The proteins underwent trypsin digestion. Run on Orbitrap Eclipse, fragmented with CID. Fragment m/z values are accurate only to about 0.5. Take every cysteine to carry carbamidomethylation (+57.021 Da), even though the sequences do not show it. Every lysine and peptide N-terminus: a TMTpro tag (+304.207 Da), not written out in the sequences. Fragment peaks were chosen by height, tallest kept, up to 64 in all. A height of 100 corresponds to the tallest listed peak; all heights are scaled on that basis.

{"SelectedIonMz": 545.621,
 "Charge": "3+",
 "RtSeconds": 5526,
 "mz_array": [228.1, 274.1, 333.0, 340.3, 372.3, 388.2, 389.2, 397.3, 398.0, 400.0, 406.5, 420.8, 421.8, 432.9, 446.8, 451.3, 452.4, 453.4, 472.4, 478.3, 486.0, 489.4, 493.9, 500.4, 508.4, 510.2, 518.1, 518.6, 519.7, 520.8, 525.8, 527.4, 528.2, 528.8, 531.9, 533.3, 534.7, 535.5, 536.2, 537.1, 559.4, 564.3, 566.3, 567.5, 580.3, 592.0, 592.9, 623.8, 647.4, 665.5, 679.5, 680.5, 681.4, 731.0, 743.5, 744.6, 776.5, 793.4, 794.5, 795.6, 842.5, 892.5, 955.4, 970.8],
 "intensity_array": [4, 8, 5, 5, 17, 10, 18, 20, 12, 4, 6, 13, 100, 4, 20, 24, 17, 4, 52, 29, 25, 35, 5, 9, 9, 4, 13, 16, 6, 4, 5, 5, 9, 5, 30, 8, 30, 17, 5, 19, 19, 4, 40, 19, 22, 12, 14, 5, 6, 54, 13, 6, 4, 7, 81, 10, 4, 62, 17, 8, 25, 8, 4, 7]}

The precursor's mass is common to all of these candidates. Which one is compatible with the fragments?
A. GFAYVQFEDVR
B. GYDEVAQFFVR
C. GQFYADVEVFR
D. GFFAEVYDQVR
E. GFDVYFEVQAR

The peptide is GFAYVQFEDVR (A).

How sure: 0.99
Marked peaks: 274.1 = y2, 372.3 = y3-NH3 or b4++, 389.2 = y3, 397.3 = y6++, 421.8 = b5++, 446.8 = y7++, 486.0 = b6++, 500.4 = y4-H2O, 518.1 = y4, 528.2 = y8++, 559.4 = b7++, 580.3 = b3, 623.8 = b8++, 647.4 = y5-H2O, 665.5 = y5, 731.0 = b10++, 743.5 = b4, 744.6 = b4 isotope, 793.4 = y6, 794.5 = y6 isotope, 842.5 = b5, 892.5 = y7